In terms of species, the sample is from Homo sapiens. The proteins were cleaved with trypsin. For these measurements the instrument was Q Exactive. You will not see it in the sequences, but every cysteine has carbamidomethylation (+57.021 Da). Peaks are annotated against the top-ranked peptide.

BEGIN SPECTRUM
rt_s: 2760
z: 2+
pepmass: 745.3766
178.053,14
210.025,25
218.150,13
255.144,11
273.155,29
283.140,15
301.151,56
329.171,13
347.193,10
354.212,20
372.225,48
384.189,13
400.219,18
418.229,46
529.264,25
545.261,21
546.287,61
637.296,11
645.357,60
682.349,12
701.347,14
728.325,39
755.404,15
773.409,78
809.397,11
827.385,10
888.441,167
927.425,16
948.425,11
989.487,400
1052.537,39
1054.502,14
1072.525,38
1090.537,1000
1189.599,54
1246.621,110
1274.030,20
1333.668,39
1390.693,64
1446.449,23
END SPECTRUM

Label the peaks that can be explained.
y2 at 218.150 | y3 at 347.193 | y4 at 418.229 | y5 at 546.287 | y6 at 645.357 | y7 at 773.409 | y8 at 888.441 | y9 at 989.487 | y10 at 1090.537 | y11 at 1189.599 | y12 at 1246.621 | y13 at 1333.668 | y14 at 1390.693 | b4 at 301.151 | b5 at 400.219 | b11 at 1072.525 | y5-NH3 at 529.264 | y7-H2O at 755.404 | b4-H2O at 283.140 | b9-H2O at 827.385 | a4 at 273.155 | a5 at 372.225

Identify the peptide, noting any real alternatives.
VGSGVTTDQVQAEAK [secure]

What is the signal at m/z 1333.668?
m/z 1333.668: y13, the last 13 residues (SGVTTDQVQAEAK), charge 1+.